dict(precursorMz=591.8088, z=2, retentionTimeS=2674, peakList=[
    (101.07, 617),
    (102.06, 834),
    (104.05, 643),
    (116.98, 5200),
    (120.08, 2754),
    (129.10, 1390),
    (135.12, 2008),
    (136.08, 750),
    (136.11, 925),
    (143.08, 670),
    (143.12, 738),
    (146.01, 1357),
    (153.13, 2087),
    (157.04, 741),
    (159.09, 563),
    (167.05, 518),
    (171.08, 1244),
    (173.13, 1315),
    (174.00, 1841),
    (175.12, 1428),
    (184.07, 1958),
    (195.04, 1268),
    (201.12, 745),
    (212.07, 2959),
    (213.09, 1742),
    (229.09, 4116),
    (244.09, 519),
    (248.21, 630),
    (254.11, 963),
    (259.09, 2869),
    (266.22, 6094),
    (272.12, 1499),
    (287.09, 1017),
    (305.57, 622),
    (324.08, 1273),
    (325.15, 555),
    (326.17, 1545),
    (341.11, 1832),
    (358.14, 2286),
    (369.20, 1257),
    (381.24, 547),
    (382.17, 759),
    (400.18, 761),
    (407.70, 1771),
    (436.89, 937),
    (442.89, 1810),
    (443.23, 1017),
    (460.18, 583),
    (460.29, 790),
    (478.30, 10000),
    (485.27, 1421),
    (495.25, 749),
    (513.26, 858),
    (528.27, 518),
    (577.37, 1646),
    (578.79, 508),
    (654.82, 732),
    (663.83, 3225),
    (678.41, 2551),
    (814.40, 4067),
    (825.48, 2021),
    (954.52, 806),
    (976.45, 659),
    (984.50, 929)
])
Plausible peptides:
1. NNEFTVPDLK(+6.02) - very strong
PTMs: a heavy SILAC label on K10; Explained intensity: 49%; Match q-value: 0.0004; From protein: Titin (Ttn, A2ASS6); Position in protein: 31188-31197; Taxon: Mus musculus; Measured neutral mass: 1181.603 Da; Order not fixed by the main ion series: none
Ions assigned: 478.30 [y4], 266.22 [y2], 229.09 [b2], 212.07 [b2-NH3], 120.08 [imm F], 678.41 [y6], 358.14 [b3], 153.13 [y1], 825.48 [y7], 135.12 [y1-H2O], 341.11 [b3-NH3], 213.09 [internal PD], 577.37 [y5], 326.17 [internal PDL], 173.13 [internal TV-CO], 136.11 [y1-NH3], 102.06 [imm E], 954.52 [y8], 460.29 [y4-H2O], 201.12 [internal TV], 248.21 [y2-H2O], 381.24 [y3], 244.09 [internal NE]

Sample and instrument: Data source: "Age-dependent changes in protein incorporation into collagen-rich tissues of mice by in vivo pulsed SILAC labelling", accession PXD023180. In terms of species, the sample is from Mus musculus. The sample: treatment: pulsed SILAC heavy lysine diet. The proteins were cleaved with trypsin. Fragmentation was carried out by HCD.